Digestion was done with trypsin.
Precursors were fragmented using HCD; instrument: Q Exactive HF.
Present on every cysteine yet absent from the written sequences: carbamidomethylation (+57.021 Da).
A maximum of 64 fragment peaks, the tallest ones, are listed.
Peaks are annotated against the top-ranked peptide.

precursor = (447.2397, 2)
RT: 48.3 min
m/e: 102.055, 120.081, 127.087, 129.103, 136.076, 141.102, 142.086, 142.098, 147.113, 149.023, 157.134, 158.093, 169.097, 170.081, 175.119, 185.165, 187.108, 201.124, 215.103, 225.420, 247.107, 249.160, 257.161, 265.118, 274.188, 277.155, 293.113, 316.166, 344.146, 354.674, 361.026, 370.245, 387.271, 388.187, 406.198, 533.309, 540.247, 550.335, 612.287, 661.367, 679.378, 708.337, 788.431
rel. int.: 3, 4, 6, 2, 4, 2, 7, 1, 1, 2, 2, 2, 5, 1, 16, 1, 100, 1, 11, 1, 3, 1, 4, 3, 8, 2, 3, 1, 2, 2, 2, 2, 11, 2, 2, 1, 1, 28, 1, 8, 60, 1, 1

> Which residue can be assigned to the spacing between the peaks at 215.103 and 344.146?
Gap: 129.043 | Match: glutamate (E) | Residue mass: 129.043

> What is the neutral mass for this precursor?
Take the m/z, subtract 1.00728, multiply what remains by 2, and you get 892.465 Da.

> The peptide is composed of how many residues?
7 residues.

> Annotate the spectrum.
175.119 -> y1+ +R, 274.188 -> y2+ +V, 387.271 -> y3+ +L, 550.335 -> y4+ +Y, 679.378 -> y5+ +E, 215.103 -> b2+ +DV, 344.146 -> b3+ +E, 158.093 -> y1-NH3+, 257.161 -> y2-NH3+, 370.245 -> y3-NH3+, 533.309 -> y4-NH3+, 661.367 -> y5-H2O+, 187.108 -> a2+, 249.160 -> int(YL-CO), 265.118 -> int(EY-CO), 277.155 -> int(YL), 293.113 -> int(EY), 388.187 -> int(EYL-H2O), 406.198 -> int(EYL), 102.055 -> E immonium, 136.076 -> Y immonium

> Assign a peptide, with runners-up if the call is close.
1. DVEYLVR [99%]

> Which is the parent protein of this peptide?
Signal recognition particle 43 kDa protein, chloroplastic (CAO, O22265, Arabidopsis thaliana), residues 284 to 290; it is shared, with other genes numbering 3.

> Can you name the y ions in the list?
y1, y2, y3, y4 and y5.

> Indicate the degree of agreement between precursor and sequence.
The theoretical value, m/z 447.2400, yields a relative error of -0.7 ppm.

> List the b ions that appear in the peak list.
b2 and b3.